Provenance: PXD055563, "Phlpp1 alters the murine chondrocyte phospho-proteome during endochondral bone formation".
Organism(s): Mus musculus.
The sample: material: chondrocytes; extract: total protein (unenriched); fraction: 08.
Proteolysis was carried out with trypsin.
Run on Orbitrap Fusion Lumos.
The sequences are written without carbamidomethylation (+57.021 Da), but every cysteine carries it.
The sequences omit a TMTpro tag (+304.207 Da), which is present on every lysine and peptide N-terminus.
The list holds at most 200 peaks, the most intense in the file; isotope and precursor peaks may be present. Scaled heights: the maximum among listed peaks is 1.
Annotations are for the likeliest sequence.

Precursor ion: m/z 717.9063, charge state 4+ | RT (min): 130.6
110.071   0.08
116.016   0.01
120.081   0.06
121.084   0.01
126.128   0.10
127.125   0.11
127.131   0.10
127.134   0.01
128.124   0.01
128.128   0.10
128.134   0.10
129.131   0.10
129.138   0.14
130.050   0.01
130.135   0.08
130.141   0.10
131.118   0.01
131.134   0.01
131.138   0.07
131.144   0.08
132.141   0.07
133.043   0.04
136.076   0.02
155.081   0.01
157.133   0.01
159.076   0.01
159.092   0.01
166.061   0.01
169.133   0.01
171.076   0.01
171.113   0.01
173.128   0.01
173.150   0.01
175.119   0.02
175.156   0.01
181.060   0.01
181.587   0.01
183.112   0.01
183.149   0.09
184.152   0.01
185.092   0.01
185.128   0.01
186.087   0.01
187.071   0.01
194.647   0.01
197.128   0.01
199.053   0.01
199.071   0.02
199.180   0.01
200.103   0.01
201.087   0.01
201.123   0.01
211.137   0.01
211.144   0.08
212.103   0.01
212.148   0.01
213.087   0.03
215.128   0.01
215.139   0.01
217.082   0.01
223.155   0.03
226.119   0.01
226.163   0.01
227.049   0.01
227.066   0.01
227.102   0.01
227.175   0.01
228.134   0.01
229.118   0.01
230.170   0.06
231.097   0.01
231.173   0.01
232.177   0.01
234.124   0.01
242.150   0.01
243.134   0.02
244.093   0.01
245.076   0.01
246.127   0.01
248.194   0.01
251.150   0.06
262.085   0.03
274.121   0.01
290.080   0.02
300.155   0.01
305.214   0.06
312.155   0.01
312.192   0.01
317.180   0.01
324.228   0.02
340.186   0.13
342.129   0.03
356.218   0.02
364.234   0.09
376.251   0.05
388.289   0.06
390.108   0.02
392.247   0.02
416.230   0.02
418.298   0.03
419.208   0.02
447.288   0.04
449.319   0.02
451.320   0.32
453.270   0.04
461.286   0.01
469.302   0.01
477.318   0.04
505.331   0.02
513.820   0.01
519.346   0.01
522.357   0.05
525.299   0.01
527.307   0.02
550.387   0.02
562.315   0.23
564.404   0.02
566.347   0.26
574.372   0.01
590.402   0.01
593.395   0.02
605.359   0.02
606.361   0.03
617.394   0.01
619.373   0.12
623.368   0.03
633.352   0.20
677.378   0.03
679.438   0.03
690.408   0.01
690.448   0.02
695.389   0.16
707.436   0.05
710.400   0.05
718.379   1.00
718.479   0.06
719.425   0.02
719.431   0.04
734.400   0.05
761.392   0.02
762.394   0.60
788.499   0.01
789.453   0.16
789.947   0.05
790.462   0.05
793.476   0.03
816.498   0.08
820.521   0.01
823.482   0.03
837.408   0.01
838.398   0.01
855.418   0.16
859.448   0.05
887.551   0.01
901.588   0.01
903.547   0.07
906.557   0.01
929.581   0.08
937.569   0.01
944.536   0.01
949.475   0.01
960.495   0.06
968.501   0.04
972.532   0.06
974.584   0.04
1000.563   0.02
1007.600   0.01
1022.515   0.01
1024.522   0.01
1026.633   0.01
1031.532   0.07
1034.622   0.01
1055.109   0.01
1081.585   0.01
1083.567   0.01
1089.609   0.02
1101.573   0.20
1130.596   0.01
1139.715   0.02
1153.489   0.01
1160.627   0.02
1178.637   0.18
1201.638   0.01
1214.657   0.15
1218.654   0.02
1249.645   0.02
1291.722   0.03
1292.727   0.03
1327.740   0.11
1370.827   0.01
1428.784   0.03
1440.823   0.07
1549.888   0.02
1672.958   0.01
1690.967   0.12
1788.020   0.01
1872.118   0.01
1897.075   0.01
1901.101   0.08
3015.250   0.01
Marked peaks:
451.320 → y1 +K
226.163 → y1^2+
566.347 → y2 +D
695.389 → y3 +E
855.418 → y4 +C
968.501 → y5 +L
1081.585 → y6 +L
1178.637 → y7 +P
1291.722 → y8 +L
1428.784 → y9 +H
1897.075 → y13
376.251 → b1 +A
447.288 → b2 +A
562.315 → b3 +D
633.352 → b4 +A
762.394 → b5 +E
859.448 → b6 +P
972.532 → b7 +L
1101.573 → b8 +E
1214.657 → b9 +I
1327.740 → b10 +I
1440.823 → b11 +L
789.453 → b12^2+ +H
1690.967 → b13 +L
1788.020 → b14 +P
1901.101 → b15 +L
1007.600 → b16^2+ +L
677.378 → y3-H2O
837.408 → y4-H2O
838.398 → y4-NH3
419.208 → y4-H2O^2+
1160.627 → y7-H2O
1083.567 → b8-H2O
1672.958 → b13-H2O
605.359 → a4
734.400 → a5
944.536 → a7
159.076 → AD-CO internal
183.149 → PL-CO internal
187.071 → AD internal
199.180 → II-CO internal
201.087 → AE internal
211.144 → PL internal
215.139 → LE-CO internal
217.082 → ED-CO internal
223.155 → LH-CO internal
227.066 → ED-H2O internal
227.102 → EP internal
227.175 → II internal
243.134 → LE internal
245.076 → ED internal
246.127 → LC-CO internal
251.150 → LH internal
262.085 → CE-CO internal
274.121 → LC internal
290.080 → CE internal
324.228 → LPL internal
340.186 → EPL internal
356.218 → LEI internal
364.234 → ILH internal
453.270 → PLEI internal
461.286 → LHLP internal
469.302 → LEII internal
477.318 → IILH internal
679.438 → PLEIIL internal
110.071 → imm(H)
133.043 → imm(C(cam))
305.214 → intact tag
126.128 → tag reporter
127.125 → tag reporter
127.131 → tag reporter
127.134 → tag reporter
128.124 → tag reporter
128.128 → tag reporter
128.134 → tag reporter
129.131 → tag reporter
129.138 → tag reporter
130.135 → tag reporter
130.141 → tag reporter
131.134 → tag reporter
131.138 → tag reporter
131.144 → tag reporter
132.141 → tag reporter
184.152 → PL-CO internal M+1
212.148 → PL internal M+1
1292.727 → y8 M+1
Best hit: AADAEPLEIILHLPLLCEDK
Chance of being right: 0.99
Monoisotopic mass: 2867.5964 Da | Precursor mass error: -0.1 ppm | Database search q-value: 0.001 | Protein: NHP2-like protein 1 (Snu13, Q9D0T1) | Measured neutral mass: 2867.596 Da | Peptide ends: one end was not made by the enzyme